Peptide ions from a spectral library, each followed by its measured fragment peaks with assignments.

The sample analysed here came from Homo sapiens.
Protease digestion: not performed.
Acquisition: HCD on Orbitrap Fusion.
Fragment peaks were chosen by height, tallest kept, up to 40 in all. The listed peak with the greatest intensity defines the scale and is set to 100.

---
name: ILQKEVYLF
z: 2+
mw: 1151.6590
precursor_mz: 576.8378
moz: [84.04, 84.08, 86.10, 101.07, 110.07, 120.08, 129.10, 136.08, 159.11, 166.09, 187.11, 199.18, 226.16, 227.18, 240.13, 249.16, 279.17, 355.07, 355.23, 460.27, 494.30, 568.33, 570.43, 572.43, 572.66, 573.35, 574.61, 575.05, 575.21, 612.37, 701.41, 711.44, 761.42, 798.44, 802.46, 874.51, 925.47, 926.50, 965.53, 987.59]
rel_int: [12, 72, 100, 13, 26, 48, 90, 76, 35, 54, 15, 39, 10, 26, 14, 13, 20, 23, 11, 13, 29, 9, 12, 12, 10, 15, 15, 11, 15, 14, 18, 36, 11, 11, 18, 68, 9, 30, 29, 53]
ann: ["immonium E-H2O", "immonium K-NH3", "immonium L/I", "immonium Q", null, "immonium F", null, "immonium Y", null, "y1", null, "a2", null, "b2", null, null, "y2", null, "b3", null, "b8 2+", "p-NH3 2+", null, null, null, null, null, null, null, "b5", null, "b6", null, "y6", null, "b7", null, "y7", null, "b8"]
Probability: 0.99

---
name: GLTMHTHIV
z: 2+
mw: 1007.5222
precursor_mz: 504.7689
moz: [84.04, 84.08, 86.10, 101.07, 110.07, 129.10, 143.12, 171.11, 223.16, 225.17, 226.16, 231.17, 239.11, 251.15, 256.17, 270.19, 272.16, 323.21, 355.28, 368.23, 383.28, 389.69, 400.26, 400.30, 419.72, 445.78, 446.23, 469.28, 483.34, 494.31, 495.76, 497.31, 511.34, 606.34, 608.26, 608.39, 750.37, 760.36, 778.37, 838.42]
rel_int: [15, 11, 71, 9, 20, 22, 41, 11, 6, 7, 24, 7, 14, 6, 8, 7, 8, 24, 8, 6, 24, 6, 6, 16, 7, 7, 16, 6, 26, 8, 13, 23, 100, 8, 6, 6, 6, 9, 17, 8]
ann: [null, null, "immonium L/I", null, "immonium H", null, "a2", "b2", null, null, null, "y2", null, null, null, null, "b3", null, null, "y3", null, "b7 2+", null, null, "y7 2+", null, "b8 2+", "y4", null, null, "p-H2O 2+", null, null, "y5", null, null, "a7", "b7-H2O", "b7", "y7"]
Probability: 0.99

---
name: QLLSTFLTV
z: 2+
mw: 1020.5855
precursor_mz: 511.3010
moz: [86.10, 118.09, 120.08, 132.10, 146.06, 173.13, 174.05, 191.08, 196.14, 197.13, 201.12, 214.15, 219.13, 224.14, 242.15, 245.08, 262.12, 287.14, 316.11, 338.21, 355.23, 402.24, 429.20, 443.76, 452.76, 493.29, 498.22, 502.26, 502.30, 516.23, 611.30, 629.31, 654.36, 672.37, 690.38, 700.35, 785.45, 803.47, 886.50, 904.51]
rel_int: [100, 33, 24, 17, 10, 59, 20, 13, 9, 12, 24, 11, 66, 8, 9, 18, 12, 8, 21, 7, 7, 9, 7, 15, 28, 19, 9, 9, 21, 13, 8, 13, 7, 14, 16, 8, 14, 29, 10, 11]
ann: ["immonium L/I", "y1", "immonium F", null, null, null, null, null, null, null, "y2-H2O", "a2", "y2", "b2-H2O", "b2", null, null, null, null, "b3-NH3", "b3", null, null, null, null, null, null, null, "p-H2O 2+", null, null, null, null, "b6-H2O", "b6", null, "b7-H2O", "b7", "b8-H2O", "b8"]
Probability: 0.99

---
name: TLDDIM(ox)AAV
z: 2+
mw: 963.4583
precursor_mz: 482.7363
moz: [84.04, 84.08, 86.10, 101.07, 118.09, 120.08, 129.10, 143.08, 143.12, 146.60, 146.61, 146.62, 146.62, 187.14, 189.12, 213.09, 215.14, 219.08, 229.12, 312.16, 330.17, 344.15, 353.16, 388.68, 424.20, 427.18, 445.19, 491.18, 530.28, 540.27, 558.28, 562.22, 633.25, 687.30, 705.31, 758.34, 776.35, 829.38, 846.42, 847.39]
rel_int: [10, 11, 58, 9, 100, 10, 9, 12, 9, 10, 19, 21, 10, 79, 26, 13, 38, 14, 14, 9, 9, 16, 36, 48, 68, 13, 26, 10, 10, 12, 29, 9, 18, 12, 33, 21, 69, 26, 9, 44]
ann: [null, null, "immonium L/I", null, "y1", null, null, "int AA", null, null, null, null, null, "a2", "y2", null, "b2", "int M(ox)A", "int LD", "b3-H2O", "b3", "int LDD", null, null, null, "b4-H2O", "b4", "int DDIM(ox)", "a5", "b5-H2O", "b5", null, null, "b6-H2O", "b6", "b7-H2O", "b7", "b8-H2O", null, "b8"]
Probability: 0.99